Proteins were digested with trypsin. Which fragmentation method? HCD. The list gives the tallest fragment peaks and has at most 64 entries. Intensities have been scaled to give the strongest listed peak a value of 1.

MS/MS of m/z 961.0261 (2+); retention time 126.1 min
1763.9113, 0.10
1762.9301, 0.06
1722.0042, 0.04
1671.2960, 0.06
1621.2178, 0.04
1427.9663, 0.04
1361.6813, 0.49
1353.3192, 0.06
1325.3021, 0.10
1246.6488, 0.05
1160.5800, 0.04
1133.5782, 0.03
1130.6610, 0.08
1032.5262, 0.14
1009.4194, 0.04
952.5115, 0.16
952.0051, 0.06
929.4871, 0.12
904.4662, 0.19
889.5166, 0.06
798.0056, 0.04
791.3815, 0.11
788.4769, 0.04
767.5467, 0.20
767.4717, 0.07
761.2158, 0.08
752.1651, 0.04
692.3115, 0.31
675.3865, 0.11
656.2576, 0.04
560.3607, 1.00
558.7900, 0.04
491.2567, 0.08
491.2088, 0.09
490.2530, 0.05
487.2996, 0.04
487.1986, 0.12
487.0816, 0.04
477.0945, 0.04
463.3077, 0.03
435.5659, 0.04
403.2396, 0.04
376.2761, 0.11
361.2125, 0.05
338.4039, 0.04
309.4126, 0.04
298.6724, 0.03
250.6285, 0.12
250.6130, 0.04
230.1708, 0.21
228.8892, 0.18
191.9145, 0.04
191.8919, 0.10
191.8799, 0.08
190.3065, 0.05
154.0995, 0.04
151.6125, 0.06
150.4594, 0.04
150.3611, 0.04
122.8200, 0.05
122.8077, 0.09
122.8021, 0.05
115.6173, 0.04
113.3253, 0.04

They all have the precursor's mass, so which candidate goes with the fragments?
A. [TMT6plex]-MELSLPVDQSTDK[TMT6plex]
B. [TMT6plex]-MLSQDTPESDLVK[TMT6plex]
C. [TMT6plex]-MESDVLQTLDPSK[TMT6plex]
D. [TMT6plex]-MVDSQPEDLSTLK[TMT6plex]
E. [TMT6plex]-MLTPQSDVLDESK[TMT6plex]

C fits best.

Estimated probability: 99%
Annotation: 376.2761 is y1; 463.3077 is y2; 560.3607 is y3; 675.3865 is y4; 788.4769 is y5; 889.5166 is y6; 1130.6610 is y8; 361.2125 is b1; 490.2530 is b2; 692.3115 is b4; 791.3815 is b5; 904.4662 is b6; 1032.5262 is b7; 1133.5782 is b8; 1246.6488 is b9; 1361.6813 is b10; 952.5115 is precursor-NH3²⁺; 230.1708 is tag ion